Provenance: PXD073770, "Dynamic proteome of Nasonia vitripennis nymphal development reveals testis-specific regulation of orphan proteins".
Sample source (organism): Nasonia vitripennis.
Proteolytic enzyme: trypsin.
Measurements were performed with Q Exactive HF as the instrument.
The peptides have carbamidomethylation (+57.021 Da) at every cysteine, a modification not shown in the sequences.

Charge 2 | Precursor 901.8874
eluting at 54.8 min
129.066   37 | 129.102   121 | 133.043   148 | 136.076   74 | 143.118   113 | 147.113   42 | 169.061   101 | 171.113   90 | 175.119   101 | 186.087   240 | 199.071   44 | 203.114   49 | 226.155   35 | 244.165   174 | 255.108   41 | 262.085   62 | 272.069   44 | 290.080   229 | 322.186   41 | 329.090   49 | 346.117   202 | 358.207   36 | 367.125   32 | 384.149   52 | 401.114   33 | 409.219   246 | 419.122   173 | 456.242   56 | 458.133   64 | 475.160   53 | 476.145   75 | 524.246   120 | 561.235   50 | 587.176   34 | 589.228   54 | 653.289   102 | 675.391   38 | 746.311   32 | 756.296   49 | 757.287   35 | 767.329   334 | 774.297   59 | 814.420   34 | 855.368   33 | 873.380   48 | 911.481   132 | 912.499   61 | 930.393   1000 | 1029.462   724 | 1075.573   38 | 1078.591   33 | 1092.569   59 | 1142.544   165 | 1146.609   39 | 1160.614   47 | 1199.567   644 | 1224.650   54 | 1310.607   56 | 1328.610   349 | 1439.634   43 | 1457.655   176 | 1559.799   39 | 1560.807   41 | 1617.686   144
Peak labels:
| m/z | ion |
|---|---|
| 175.119 | y1 +R |
| 322.186 | y2 +F |
| 409.219 | y3 +S |
| 524.246 | y4 +D |
| 653.289 | y5 +E |
| 767.329 | y6 +N |
| 930.393 | y7 +Y |
| 1029.462 | y8 +V |
| 1142.544 | y9 +L |
| 1199.567 | y10 +G |
| 1328.610 | y11 +E |
| 1457.655 | y12 +E |
| 1617.686 | y13 +C |
| 186.087 | b2 +GQ |
| 346.117 | b3 +C |
| 475.160 | b4 +E |
| 873.380 | b8 |
| 1310.607 | y11-H2O |
| 1439.634 | y12-H2O |
| 169.061 | b2-NH3 |
| 329.090 | b3-NH3 |
| 458.133 | b4-NH3 |
| 587.176 | b5-NH3 |
| 756.296 | b7-H2O |
| 757.287 | b7-NH3 |
| 855.368 | b8-H2O |
| 143.118 | int(GL-CO) |
| 171.113 | int(GL) |
| 262.085 | int(CE-CO) |
| 272.069 | int(CE-H2O) |
| 290.080 | int(CE) |
| 401.114 | int(CEE-H2O) |
| 419.122 | int(CEE) |
| 476.145 | int(CEEG) |
| 133.043 | immonium C(cam) |
| 136.076 | immonium Y |
Best candidate: GQCEEGLVYNEDSFR
Confidence: 99%
PTMs: only the fixed ones | Monoisotopic mass: 1801.7577 Da | Precursor error: +1.4 ppm | Intensity explained: 80% | Cleavages seen: 13 of 14 | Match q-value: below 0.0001 | Source protein: Chitin-binding type-2 domain-containing protein (100115255, A0A7M6UDL0) | Organism: Nasonia vitripennis